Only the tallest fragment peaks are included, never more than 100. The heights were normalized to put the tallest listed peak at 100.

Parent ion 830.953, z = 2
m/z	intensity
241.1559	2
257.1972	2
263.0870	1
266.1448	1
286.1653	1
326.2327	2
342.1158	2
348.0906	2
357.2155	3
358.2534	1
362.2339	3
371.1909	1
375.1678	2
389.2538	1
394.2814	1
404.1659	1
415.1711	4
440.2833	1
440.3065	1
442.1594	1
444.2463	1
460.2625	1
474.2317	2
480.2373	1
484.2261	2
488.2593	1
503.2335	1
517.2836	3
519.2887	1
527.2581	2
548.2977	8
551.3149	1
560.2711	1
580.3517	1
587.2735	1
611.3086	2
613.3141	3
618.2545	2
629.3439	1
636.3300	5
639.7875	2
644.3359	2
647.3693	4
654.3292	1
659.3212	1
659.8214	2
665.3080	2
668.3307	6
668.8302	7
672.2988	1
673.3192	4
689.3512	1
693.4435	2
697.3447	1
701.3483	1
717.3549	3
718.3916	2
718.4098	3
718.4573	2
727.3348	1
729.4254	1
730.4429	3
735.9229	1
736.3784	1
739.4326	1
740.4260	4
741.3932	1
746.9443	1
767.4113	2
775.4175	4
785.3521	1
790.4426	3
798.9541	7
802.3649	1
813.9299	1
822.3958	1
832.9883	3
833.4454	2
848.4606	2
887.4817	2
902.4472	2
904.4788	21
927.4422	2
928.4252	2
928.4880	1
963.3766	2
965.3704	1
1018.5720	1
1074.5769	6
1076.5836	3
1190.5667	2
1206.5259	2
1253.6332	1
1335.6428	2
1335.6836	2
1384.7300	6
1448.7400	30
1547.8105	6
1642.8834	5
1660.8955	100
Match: IVLNM[Oxidation]GIGEAVADSKK (0.99)
Elemental formula: C71H125N19O24S; Backbone bonds with an ion: 11 of 15; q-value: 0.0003; Protein match: Large ribosomal subunit protein uL5 (rplE, B8H4E6); Position in protein: 40-55; Taxon: Caulobacter vibrioides; Order taken from the database: G8-E9, A12-D13, S14-K16
Peak labels: 362.2339 -> y3, 548.2977 -> y5, 647.3693 -> y6, 718.4098 -> y7, 904.4788 -> y9, 1074.5769 -> y11, 611.3086 -> y12++, 1335.6428 -> y13, 668.3307 -> y13++, 1448.7400 -> y14, 1547.8105 -> y15, 440.2833 -> b4, 644.3359 -> b6, 257.1972 -> y2-H2O, 636.3300 -> y13-CH4SO++, 659.3212 -> y13-H2O++, 659.8214 -> y13-NH3++, 1384.7300 -> y14-CH4SO, 798.9541 -> prec-CH4SO++, 1660.8955 -> prec, 371.1909 -> int. IGEA, 375.1678 -> int. LNM[Oxidation], 668.8302 -> y13++ 13C

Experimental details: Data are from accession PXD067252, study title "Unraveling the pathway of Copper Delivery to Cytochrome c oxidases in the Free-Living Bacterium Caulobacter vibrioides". Source organism: Caulobacter vibrioides NA1000. Sample details: strain: NA1000; material: whole cells. Protease used: trypsin. MS instrument: timsTOF Pro.